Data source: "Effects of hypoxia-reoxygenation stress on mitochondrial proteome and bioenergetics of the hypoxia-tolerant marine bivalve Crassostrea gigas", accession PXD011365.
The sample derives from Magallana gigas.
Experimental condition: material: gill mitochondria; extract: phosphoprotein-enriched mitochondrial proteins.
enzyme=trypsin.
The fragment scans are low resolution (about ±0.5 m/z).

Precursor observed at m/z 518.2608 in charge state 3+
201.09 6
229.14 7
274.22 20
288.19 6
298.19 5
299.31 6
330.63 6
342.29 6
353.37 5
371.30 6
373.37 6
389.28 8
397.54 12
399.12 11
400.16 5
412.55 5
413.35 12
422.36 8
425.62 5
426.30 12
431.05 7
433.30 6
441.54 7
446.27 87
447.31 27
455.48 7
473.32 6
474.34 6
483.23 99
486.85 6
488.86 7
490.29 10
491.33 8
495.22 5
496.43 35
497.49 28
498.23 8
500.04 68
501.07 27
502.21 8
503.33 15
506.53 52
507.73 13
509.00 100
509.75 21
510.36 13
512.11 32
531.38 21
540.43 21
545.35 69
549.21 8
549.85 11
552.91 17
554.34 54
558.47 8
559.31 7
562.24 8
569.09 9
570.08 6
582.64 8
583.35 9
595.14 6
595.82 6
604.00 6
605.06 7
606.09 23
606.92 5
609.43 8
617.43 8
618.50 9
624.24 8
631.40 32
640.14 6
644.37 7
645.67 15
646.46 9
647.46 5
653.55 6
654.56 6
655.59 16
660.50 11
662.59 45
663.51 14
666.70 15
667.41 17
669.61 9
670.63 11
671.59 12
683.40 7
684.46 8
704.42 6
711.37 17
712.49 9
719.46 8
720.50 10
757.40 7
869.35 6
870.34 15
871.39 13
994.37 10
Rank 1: KLMDEFETIGDVR (near certain, 99%)
Modifications: none
Molecular formula: C67H109N17O23S
Theoretical neutral mass: 1551.7603 Da
Mass error: +0.2 ppm
Intensity explained: 20%
Bond coverage: 7 of 12
Observed mass: 1551.761 Da
Order not shown by the fragments: K1-M3, D4-E5, F6-E7, V12-R13
Peak labels: 274.22: y2, 389.28: y3, 446.27: y4, 660.50: y6, 373.37: b3, 617.43: b5, 994.37: b8, 498.23: b8^2, 554.34: b9^2, 371.30: y3-H2O, 545.35: b9-H2O^2, 631.40: b11-H2O^2